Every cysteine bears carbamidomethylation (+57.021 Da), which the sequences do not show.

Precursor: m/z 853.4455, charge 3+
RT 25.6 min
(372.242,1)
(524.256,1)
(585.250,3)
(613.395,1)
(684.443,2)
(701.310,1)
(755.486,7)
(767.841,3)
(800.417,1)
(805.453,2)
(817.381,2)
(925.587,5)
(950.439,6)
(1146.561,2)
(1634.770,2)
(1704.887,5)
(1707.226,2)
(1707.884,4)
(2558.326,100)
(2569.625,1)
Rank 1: DAQAQHAEVPVSADDVAVAAIKPQK (90%)
Precursor mass error: +0.4 ppm
Share of listed intensity explained: 85%
Cleavages seen: 7 of 24
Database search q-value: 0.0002
Source protein: Uncharacterized protein (AM587_10017260, W2L534)
Position in protein: 8-32
Termini: one end was not made by the enzyme
Residues whose order the peaks leave open: D1-V9, S12-D15, A17-V18, A20-K25
Ions assigned:
  524.26 b10^2
  684.44 y6
  755.49 y7
  767.84 b15^2
  817.38 b16^2
  925.59 y9
  950.44 b9
  1146.56 b11
  2558.33 precursor

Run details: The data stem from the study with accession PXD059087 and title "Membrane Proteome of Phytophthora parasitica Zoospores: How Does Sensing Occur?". The origin of the sample is Phytophthora nicotianae. The proteins underwent trypsin digestion. Spectrometer: timsTOF Pro.